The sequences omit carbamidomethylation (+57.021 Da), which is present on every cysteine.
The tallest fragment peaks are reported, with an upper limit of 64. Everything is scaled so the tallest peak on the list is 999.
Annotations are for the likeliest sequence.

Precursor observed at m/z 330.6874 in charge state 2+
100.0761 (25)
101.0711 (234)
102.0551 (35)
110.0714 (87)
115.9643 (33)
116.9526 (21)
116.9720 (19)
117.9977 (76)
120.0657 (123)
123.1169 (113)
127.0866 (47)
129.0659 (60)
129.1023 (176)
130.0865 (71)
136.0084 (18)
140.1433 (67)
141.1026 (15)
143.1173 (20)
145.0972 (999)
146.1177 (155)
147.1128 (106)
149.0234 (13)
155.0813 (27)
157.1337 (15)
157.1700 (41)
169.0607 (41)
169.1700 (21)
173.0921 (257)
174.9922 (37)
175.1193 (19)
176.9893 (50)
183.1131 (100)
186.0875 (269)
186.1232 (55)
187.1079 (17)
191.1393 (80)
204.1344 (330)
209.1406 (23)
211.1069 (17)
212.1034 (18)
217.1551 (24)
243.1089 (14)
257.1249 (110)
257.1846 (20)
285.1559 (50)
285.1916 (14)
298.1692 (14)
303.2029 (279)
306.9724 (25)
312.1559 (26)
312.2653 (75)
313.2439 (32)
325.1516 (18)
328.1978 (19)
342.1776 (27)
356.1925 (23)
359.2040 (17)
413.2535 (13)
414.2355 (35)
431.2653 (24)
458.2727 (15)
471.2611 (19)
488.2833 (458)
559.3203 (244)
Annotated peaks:
147.1128,y1+ +K
204.1344,y2+ +G
303.2029,y3+ +V
431.2653,y4+ +Q
488.2833,y5+ +G
559.3203,y6+ +A
173.0921,b2+ +TA
129.1023,y1-H2O+
130.0865,y1-NH3+
186.1232,y2-H2O+
187.1079,y2-NH3+
285.1916,y3-H2O+
413.2535,y4-H2O+
414.2355,y4-NH3+
471.2611,y5-NH3+
155.0813,b2-H2O+
212.1034,b3-H2O+
145.0972,a2+
129.0659,int(AG)
186.0875,int(GQ)
257.1249,int(AGQ)
285.1559,int(GQV)
342.1776,int(GQVG)
356.1925,int(AGQV)
101.0711,Q immonium
Peptide call: TAGQVGK (0.99)
PTMs: none
Molecular formula: C27H49N9O10
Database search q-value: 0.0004
Protein: Suprabasin (SBSN, Q6UWP8)
Residues: 285-291
Organism: Homo sapiens
Neutral mass: 659.360 Da
Peptide ends: one end was not made by the enzyme

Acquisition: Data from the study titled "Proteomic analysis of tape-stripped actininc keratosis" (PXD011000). Source species: Homo sapiens. The sample: material: skin stratum corneum (tape strip); clinical group: actinic keratosis lesion. The protein sample was treated with trypsin for digestion. These are HCD spectra acquired on Q Exactive.